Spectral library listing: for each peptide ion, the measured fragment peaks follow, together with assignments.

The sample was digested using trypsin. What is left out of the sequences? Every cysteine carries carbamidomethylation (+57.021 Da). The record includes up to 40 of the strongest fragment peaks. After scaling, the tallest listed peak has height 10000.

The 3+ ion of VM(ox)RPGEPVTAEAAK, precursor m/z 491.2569
129.102 ... 2460 <y1-H2O>
145.097 ... 1429 <y3++>
147.112 ... 1909 <y1>
166.086 ... 1769
169.133 ... 3000 <int PV-CO>
173.092 ... 1387 <int TA>
173.128 ... 1248
191.084 ... 1613
197.128 ... 998 <int PV>
201.123 ... 1153 <y2-NH3>
202.082 ... 1427
217.010 ... 1245
218.149 ... 1669 <y2>
226.118 ... 1665
289.186 ... 2064 <y3>
329.670 ... 1160
343.667 ... 1621 <b6++>
360.194 ... 1154
373.171 ... 1238 <int TAEA>
382.164 ... 1161
383.197 ... 1195
391.710 ... 6338
392.193 ... 3655 <b7++>
393.721 ... 2549 <y8++>
418.229 ... 1266 <y4>
489.266 ... 1884 <y5>
557.304 ... 2822
587.262 ... 1092
590.313 ... 10000 <y6>
594.336 ... 1021
622.329 ... 3916 <b6-CH4SO>
684.310 ... 1050
685.364 ... 1293
686.328 ... 7285 <b6>
686.849 ... 1360 <y13++>
689.381 ... 2075 <y7>
763.320 ... 2317
782.414 ... 4585
786.433 ... 1809 <y8>
810.411 ... 1399
Estimated confidence: very strong

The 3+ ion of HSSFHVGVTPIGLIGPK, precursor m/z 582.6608
102.055 ... 857
110.071 ... 4058 <immonium H>
120.081 ... 4319 <immonium F>
129.102 ... 2891 <y1-H2O>
130.086 ... 884 <y1-NH3>
136.076 ... 2563
147.112 ... 1464 <y1>
171.149 ... 950
173.128 ... 1581
175.119 ... 2556
183.149 ... 1649
185.092 ... 844
191.118 ... 1079
201.123 ... 7529
214.767 ... 1890
215.139 ... 916
223.107 ... 1031
228.133 ... 887
229.118 ... 7554
244.165 ... 1722 <y2>
255.145 ... 861
272.171 ... 1903
280.165 ... 859
298.632 ... 2423 <b5++>
300.155 ... 3267
301.187 ... 959 <y3>
376.676 ... 2032 <b7++>
452.249 ... 979
459.197 ... 1186 <b4>
476.282 ... 2585
514.297 ... 851
584.374 ... 941 <y6>
596.256 ... 1304 <b5>
605.323 ... 4326
718.408 ... 5747
794.511 ... 2390 <y8>
865.476 ... 4780
936.512 ... 10000
1051.650 ... 1025 <y11>
1065.553 ... 1768
Estimated confidence: very strong